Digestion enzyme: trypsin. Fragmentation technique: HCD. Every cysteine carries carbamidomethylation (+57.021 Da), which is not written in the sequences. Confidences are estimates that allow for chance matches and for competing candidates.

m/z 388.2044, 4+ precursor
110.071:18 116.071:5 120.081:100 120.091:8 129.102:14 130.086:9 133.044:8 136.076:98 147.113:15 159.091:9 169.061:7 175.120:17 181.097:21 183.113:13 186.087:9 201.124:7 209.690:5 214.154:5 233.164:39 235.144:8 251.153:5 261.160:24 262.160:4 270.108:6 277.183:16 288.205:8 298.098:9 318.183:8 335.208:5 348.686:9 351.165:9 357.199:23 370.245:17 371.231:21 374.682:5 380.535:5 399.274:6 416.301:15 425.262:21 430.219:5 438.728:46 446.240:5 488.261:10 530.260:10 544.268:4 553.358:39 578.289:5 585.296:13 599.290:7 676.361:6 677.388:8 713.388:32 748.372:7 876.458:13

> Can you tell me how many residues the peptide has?
12 amino acid residues.

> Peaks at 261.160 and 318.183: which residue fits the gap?
gap=57.023; residue=glycine (G); residue mass=57.021

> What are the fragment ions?
147.113 -> y_1+ | 416.301 -> y_3+ | 553.358 -> y_4+ | 277.183 -> y_4++ | 713.388 -> y_5+ | 357.199 -> y_5++ | 876.458 -> y_6+ | 438.728 -> y_6++ | 488.261 -> y_7++ | 261.160 -> b_2+ | 318.183 -> b_3+ | 446.240 -> b_4+ | 129.102 -> y_1-H2O+ | 130.086 -> y_1-NH3+ | 399.274 -> y_3-NH3+ | 348.686 -> y_5-NH3++ | 430.219 -> y_6-NH3++ | 544.268 -> y_8-NH3++ | 233.164 -> a_2+ | 186.087 -> int(GQ) | 251.153 -> int(HL) | 298.098 -> int(CH) | 110.071 -> immonium H | 120.081 -> immonium F | 133.044 -> immonium C(cam) | 136.076 -> immonium Y

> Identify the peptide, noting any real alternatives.
LFGQEVYCHLRK [0.99]

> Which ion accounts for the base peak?
The annotation at m/z 120.081 is immonium F, which stands for the immonium ion of phenylalanine.